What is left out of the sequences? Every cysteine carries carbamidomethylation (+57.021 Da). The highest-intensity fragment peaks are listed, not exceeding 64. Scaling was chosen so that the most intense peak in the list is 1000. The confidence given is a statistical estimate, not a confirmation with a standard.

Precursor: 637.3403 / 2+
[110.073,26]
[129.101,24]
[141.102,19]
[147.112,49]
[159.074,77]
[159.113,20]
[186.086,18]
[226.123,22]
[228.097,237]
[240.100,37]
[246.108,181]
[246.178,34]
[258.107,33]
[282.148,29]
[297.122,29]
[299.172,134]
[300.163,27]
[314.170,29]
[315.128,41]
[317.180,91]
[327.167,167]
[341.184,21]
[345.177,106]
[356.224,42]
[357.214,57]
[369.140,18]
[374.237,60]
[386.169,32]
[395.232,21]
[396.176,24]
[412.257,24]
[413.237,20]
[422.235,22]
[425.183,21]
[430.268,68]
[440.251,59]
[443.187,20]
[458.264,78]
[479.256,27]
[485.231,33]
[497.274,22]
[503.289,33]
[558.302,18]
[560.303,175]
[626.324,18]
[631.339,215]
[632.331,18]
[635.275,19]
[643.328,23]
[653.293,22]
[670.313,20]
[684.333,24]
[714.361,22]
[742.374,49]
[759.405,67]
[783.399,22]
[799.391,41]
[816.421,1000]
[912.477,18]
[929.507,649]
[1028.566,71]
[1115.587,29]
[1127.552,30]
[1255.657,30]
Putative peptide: TGSVLGQAGEQVK [99%]
Molecular formula: C53H92N16O20
Calculated monoisotopic mass: 1272.6674 Da
Error: -1.0 ppm
Bond coverage: 11 of 12
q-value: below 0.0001
Stretches of unproven order: T1-G2
Fragment assignments: 129.101 is y1-H2O, 147.112 is y1, 159.074 is b2, 186.086 is internal GQ, 228.097 is b3-H2O, 246.108 is b3, 246.178 is y2, 258.107 is internal EQ, 299.172 is internal LGQ, 315.128 is internal GEQ, 317.180 is a4, 327.167 is b4-H2O, 345.177 is b4, 357.214 is y3-NH3, 374.237 is y3, 430.268 is a5, 440.251 is b5-H2O, 458.264 is b5, 497.274 is b6-H2O, 503.289 is y4, 558.302 is y11++, 560.303 is y5, 626.324 is b7-NH3, 631.339 is y6, 742.374 is y7-NH3, 759.405 is y7, 799.391 is y8-NH3, 816.421 is y8, 912.477 is y9-NH3, 929.507 is y9, 1028.566 is y10, 1115.587 is y11, 1127.552 is b12

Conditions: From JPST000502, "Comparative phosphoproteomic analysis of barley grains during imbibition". Sample conditions: organism: Hordeum vulgare; strain: Golden Promise; material: embryo; extract: phosphopeptide enrichment (HAMMOC, titania). Digestion: trypsin. The instrument was TripleTOF 5600.